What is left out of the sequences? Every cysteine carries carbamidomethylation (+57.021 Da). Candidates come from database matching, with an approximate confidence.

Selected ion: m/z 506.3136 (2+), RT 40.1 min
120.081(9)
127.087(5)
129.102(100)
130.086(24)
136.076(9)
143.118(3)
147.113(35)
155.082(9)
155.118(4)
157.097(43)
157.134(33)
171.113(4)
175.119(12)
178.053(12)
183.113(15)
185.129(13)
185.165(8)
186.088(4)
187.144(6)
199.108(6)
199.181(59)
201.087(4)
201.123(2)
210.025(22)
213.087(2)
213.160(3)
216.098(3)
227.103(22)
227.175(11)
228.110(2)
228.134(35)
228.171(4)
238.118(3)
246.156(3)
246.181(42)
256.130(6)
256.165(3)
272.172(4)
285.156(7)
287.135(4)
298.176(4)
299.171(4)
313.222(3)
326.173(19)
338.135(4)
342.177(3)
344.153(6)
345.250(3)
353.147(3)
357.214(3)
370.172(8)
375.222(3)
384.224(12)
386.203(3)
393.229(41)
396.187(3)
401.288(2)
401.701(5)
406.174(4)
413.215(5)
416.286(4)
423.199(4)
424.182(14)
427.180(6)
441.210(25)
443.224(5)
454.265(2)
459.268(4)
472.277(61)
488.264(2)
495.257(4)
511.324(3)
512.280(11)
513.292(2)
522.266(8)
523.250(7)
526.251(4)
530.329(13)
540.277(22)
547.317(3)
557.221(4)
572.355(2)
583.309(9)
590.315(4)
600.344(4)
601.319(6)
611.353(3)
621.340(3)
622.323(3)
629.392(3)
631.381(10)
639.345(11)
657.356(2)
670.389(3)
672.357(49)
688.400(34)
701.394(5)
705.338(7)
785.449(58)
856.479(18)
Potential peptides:
* ILPGTNAVVK, very strong
Chemical formula: C46H82N12O13 | Calculated monoisotopic mass: 1010.6124 Da | Error: +0.2 ppm | Backbone bonds with an ion: 8 of 9 | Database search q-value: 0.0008
Fragment matches:
129.102	y1-H2O+
130.086	y1-NH3+
147.113	y1+
199.181	a2+
227.175	b2+
228.171	y2-H2O+
238.118	internal PGT-H2O
246.181	y2+
256.130	internal PGT
285.156	internal NAV
287.135	internal TNA
345.250	y3+
370.172	internal PGTN
384.224	y8-H2O++
386.203	internal TNAV
393.229	y8++
416.286	y4+
441.210	internal PGTNA
530.329	y5+
540.277	internal PGTNAV
631.381	y6+
670.389	y7-H2O+
688.400	y7+
785.449	y8+
Likely also present: GVAIAEPEVK, 2+, precursor 506.79. Ions: b2+ 157.097, b3+ 228.134, y3+ 375.222, y4+ 472.277, y5+ 601.319, y6+ 672.357, y8+ 856.479

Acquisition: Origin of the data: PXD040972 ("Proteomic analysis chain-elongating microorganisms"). Recorded for this sample: organism: Clostridium kluyveri-dominated enrichment culture; material: cell pellet; medium: mineral medium. The digest was prepared with trypsin. Fragment spectra were generated by HCD and measured on Q Exactive.